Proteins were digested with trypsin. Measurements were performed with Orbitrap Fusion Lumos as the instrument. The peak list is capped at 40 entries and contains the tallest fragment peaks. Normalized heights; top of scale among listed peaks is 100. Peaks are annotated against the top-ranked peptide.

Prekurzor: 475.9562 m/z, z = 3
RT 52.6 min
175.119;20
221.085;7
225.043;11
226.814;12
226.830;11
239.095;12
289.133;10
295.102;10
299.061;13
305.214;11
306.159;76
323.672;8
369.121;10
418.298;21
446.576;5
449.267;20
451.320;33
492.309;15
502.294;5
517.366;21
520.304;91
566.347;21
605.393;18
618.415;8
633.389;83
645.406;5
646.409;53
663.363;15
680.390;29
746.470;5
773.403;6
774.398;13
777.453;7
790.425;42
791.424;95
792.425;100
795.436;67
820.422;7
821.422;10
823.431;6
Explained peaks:
451.32 → y1+ +K[+304.2071]
566.35 → y2+ +D
680.39 → y3+ +N
449.27 → b2+ +[+304.2071]-GS
520.30 → b3+ +A
633.39 → b4+ +L
746.47 → b5+ +I
663.36 → y3-NH3+
502.29 → b3-H2O+
492.31 → a3+
605.39 → a4+
305.21 → intact tag
Leading candidate: [+304.2071]-GSALINDK[+304.2071] (99%)
Modified residues: a TMTpro tag on the N-terminus and a TMTpro tag on K8 | Formula: C50[13C]14H110N12[15N]4O19 | Share of listed intensity explained: 34% | Bond coverage: 6 of 7 | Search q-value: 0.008 | Measured neutral mass: 1424.847 Da | Residues the ladder does not order: G1-S2